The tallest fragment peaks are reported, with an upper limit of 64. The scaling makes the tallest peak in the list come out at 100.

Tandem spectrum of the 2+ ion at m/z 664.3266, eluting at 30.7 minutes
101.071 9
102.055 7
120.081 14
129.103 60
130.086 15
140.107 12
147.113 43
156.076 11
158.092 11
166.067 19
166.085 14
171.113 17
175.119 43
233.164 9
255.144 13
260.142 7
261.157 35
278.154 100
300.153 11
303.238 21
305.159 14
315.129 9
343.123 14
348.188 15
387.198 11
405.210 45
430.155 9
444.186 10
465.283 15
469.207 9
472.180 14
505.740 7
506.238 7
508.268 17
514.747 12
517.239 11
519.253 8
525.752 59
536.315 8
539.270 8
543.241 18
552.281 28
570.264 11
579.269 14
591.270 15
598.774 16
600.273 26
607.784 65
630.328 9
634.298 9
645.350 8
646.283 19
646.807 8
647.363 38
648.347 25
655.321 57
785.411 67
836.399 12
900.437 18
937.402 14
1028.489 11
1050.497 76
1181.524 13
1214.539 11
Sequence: IGEQDHRVDMK
Confidence: firm, 99%
Lower-ranked matches: -
Theoretical neutral mass: 1326.6350 Da; Mass error: +2.7 ppm; Cleavages seen: 9 of 10; Species: Homo sapiens
Fragment annotation: 147.113: y1, 278.154: y2, 648.347: y5, 785.411: y6, 900.437: y7, 1028.489: y8, 514.747: y8²⁺, 579.269: y9²⁺, 1214.539: y10, 607.784: y10²⁺, 171.113: b2, 300.153: b3, 543.241: b5, 836.399: b7, 1050.497: b9, 525.752: b9²⁺, 1181.524: b10, 591.270: b10²⁺, 129.103: y1-H2O, 130.086: y1-NH3, 260.142: y2-H2O, 630.328: y5-H2O, 505.740: y8-H2O²⁺, 506.238: y8-NH3²⁺, 570.264: y9-H2O²⁺, 598.774: y10-H2O²⁺, 517.239: b9-NH3²⁺, 655.321: precursor-H2O²⁺, 315.129: int. GEQ, 430.155: int. GEQD, 101.071: immonium Q, 102.055: immonium E

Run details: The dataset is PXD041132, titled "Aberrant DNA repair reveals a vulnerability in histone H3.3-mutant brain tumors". The sample analysed here came from Homo sapiens. Sample conditions: strain: U2OS; material: cells (histone gel bands from total extract). The protein sample was treated with trypsin for digestion. Fragment spectra were generated by HCD and measured on Q Exactive HF.